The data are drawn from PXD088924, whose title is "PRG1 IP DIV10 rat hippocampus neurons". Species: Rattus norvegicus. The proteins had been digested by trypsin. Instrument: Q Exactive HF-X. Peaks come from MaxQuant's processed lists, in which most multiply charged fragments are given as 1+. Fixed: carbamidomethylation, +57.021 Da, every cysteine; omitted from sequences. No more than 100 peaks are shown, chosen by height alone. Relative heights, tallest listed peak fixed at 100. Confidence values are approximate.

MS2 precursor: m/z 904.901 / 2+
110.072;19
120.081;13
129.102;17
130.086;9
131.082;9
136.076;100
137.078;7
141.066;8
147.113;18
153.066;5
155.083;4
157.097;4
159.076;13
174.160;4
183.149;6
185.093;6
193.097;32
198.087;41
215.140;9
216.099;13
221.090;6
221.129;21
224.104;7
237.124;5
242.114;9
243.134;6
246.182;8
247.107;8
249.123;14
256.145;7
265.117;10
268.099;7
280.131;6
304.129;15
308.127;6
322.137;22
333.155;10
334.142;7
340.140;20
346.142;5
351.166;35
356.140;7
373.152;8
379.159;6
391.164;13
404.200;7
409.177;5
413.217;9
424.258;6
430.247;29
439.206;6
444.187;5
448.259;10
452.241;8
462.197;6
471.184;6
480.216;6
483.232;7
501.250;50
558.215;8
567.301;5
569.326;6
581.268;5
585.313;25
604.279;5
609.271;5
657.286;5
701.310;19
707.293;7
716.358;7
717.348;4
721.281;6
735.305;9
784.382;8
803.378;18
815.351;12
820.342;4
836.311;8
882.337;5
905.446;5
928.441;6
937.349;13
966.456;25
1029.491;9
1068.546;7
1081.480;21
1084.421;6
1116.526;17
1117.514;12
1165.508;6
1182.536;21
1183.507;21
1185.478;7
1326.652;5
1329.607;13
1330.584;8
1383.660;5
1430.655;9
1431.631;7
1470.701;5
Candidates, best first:
  ASGYTFTDYAM(ox)HW(ox)VK (prob. 0.70)
Interpreted peaks:
- 110.07: imm(H)
- 120.08: imm(F)
- 129.10: y1-H2O
- 130.09: y1-NH3
- 131.08: a2
- 136.08: imm(Y)
- 137.08: imm(Y) isotope
- 141.07: b2-H2O
- 147.11: y1
- 159.08: b2
- 198.09: b3-H2O
- 216.10: b3
- 246.18: y2
- 308.13: internal-SGY
- 351.17: a4
- 356.14: internal-AM(ox)H
- 379.16: b4
- 430.25: y3-H2O
- 448.26: y3
- 462.20: b5-H2O
- 480.22: b5
- 558.22: internal-AM(ox)HW(ox)
- 585.31: y4
- 609.27: b6-H2O
- 803.38: y6
- 966.46: y7
- 1081.48: y8
- 1165.51: y9-NH3
- 1182.54: y9
- 1329.61: y10
- 1430.66: y11